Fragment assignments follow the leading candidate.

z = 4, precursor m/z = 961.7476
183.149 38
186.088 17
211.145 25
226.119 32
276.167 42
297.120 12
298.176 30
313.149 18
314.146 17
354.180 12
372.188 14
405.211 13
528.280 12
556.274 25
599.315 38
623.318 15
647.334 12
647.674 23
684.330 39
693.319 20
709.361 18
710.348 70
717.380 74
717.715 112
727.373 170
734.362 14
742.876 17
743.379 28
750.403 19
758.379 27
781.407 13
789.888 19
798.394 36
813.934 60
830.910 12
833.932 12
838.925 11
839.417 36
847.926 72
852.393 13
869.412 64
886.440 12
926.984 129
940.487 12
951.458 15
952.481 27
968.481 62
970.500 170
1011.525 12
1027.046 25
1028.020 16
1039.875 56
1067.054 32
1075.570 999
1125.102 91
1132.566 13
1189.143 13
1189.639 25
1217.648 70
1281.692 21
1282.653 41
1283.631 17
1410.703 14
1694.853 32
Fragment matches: 183.149 (int. PI-CO) | 186.088 (int. QG) | 211.145 (int. PI) | 226.119 (b2-NH3) | 276.167 (y2) | 298.176 (int. PIS) | 313.149 (int. PQS) | 314.146 (int. QGQ) | 354.180 (b3-H2O) | 372.188 (b3) | 405.211 (y3) | 556.274 (int. PQSSGV) | 599.315 (b5) | 647.334 (y16³⁺) | 647.674 (y16³⁺ isotope) | 709.361 (b6-H2O) | 710.348 (b6-NH3) | 717.380 (y18³⁺) | 717.715 (y18³⁺ isotope) | 727.373 (b6) | 734.362 (b14²⁺) | 750.403 (y19³⁺) | 789.888 (b15-NH3²⁺) | 798.394 (b15²⁺) | 813.934 (y13²⁺) | 838.925 (b16-H2O²⁺) | 839.417 (b16-NH3²⁺) | 847.926 (b16²⁺) | 926.984 (y15²⁺) | 952.481 (b8) | 970.500 (y16²⁺) | 1027.046 (y17²⁺) | 1039.875 (y28³⁺) | 1067.054 (y18-NH3²⁺) | 1075.570 (y18²⁺) | 1125.102 (y19²⁺) | 1132.566 (y9) | 1189.143 (y20²⁺) | 1189.639 (y20²⁺ isotope) | 1217.648 (y21²⁺) | 1282.653 (b12) | 1410.703 (b13) | 1694.853 (b16)
Matches:
* NKENLQPQSSGVQGQVPISPEPLQRPEMLKEETR (high, 90%)
Mods: none; Intensity explained: 86%; Bond coverage: 16 of 33; Protein's organism: Homo sapiens

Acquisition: The analysed material came from Homo sapiens. Proteins were subjected to digestion with trypsin. The technique used to fragment the peptides was HCD.